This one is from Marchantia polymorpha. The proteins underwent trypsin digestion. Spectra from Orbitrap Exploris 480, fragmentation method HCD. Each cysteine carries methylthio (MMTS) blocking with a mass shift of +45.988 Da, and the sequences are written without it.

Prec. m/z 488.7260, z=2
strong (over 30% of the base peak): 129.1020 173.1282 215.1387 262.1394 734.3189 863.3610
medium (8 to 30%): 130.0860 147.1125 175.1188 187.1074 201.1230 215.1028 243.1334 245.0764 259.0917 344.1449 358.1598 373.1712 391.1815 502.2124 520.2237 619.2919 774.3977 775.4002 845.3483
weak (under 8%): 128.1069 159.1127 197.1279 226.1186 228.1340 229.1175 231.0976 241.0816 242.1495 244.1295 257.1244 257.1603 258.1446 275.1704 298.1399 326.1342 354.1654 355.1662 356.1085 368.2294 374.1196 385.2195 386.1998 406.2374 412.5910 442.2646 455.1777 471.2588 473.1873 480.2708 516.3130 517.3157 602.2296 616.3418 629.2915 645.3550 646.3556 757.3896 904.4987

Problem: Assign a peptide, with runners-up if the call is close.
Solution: IEDVEEDK
Match confidence: 0.99

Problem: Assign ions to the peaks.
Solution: {"129.1020": "y1-H2O", "130.0860": "y1-NH3", "147.1125": "y1", "187.1074": "int(DV-CO)", "201.1230": "int(VE-CO)", "215.1028": "int(DV)", "215.1387": "a2", "229.1175": "int(VE)", "231.0976": "int(EE-CO)", "241.0816": "int(EE-H2O)", "243.1334": "b2", "244.1295": "y2-H2O", "245.0764": "int(ED)", "259.0917": "int(EE)", "262.1394": "y2", "326.1342": "int(EDV-H2O)", "344.1449": "int(EDV)", "356.1085": "int(EED-H2O)", "358.1598": "b3", "373.1712": "y3-H2O", "374.1196": "int(EED)", "391.1815": "y3", "473.1873": "int(EDVE)", "502.2124": "y4-H2O", "520.2237": "y4", "619.2919": "y5", "734.3189": "y6", "845.3483": "y7-H2O", "863.3610": "y7"}

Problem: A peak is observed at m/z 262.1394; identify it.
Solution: Assignment for m/z 262.1394: y2, i.e. the last 2 residues (DK), charge 1+.

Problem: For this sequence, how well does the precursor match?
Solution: The computed m/z is 488.7271; the error is therefore -2.3 ppm.

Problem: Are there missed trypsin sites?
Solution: No missed sites.

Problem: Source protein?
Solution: Histidine kinase/HSP90-like ATPase domain-containing protein (AXG93_523s1080, A0A176VW23), residues 363 to 370 (shared; other genes: 1).